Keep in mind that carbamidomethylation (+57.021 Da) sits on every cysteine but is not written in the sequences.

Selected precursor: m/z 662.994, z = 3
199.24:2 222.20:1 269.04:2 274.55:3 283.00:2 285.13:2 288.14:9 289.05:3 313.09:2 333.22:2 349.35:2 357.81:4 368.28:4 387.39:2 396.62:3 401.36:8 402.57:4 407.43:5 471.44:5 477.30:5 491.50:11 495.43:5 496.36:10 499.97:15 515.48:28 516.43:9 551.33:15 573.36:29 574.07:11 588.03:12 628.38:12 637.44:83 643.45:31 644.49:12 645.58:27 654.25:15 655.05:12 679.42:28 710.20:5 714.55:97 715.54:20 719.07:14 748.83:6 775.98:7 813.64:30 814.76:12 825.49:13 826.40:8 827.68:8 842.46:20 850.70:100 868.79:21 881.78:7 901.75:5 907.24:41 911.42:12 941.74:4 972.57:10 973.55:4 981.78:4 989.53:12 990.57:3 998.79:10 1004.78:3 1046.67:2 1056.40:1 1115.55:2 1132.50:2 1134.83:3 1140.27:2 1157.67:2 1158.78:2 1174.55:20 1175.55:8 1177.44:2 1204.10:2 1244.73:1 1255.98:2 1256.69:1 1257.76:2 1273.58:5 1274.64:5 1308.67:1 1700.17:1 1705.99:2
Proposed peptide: YSDNAQYFGQVAQNLIR (confidence 99%)
Elemental formula: C88H131N25O28; Intensity explained: 73%; Bonds covered: 12 of 16; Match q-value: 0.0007; Observed mass: 1985.960 Da; Order not shown by the fragments: Y1-A5
Assigned peaks:
m/z 850.70: b15++
m/z 714.55: y6+
m/z 637.44: b11++
m/z 907.24: b16++
m/z 643.45: y5+
m/z 813.64: y7+
m/z 573.36: y10++
m/z 515.48: y4+
m/z 679.42: b6+
m/z 1174.55: b10+
m/z 715.54: y6+ 13C
m/z 842.46: b7+
m/z 499.97: y9++
m/z 551.33: b5+
m/z 719.07: y12++
m/z 825.49: b7-NH3+
m/z 989.53: b8+
m/z 628.38: b11-H2O++
m/z 814.76: y7+ 13C
m/z 588.03: b10++
m/z 644.49: y5+ 13C
m/z 998.79: y9+
m/z 516.43: y4+ 13C
m/z 1175.55: b10+ 13C
m/z 401.36: y3+
m/z 826.40: b7-NH3+ 13C
m/z 407.43: y7++
m/z 471.44: y8++
m/z 495.43: b8++
m/z 1273.58: b11+
m/z 941.74: y8+
m/z 357.81: y6++
m/z 990.57: b8+ 13C
m/z 1046.67: b9+

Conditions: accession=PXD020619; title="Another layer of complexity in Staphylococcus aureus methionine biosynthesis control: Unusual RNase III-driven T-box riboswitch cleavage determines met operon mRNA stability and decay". The sample is from Staphylococcus aureus subsp. aureus str. Newman. Experimental condition: strain: Newman; material: cells; medium: chemically defined medium without methionine; treatment: methionine addition after methionine deprivation; dose: 10 mM methionine. Proteins were proteolysed with trypsin. Fragment m/z values are accurate only to about 0.5.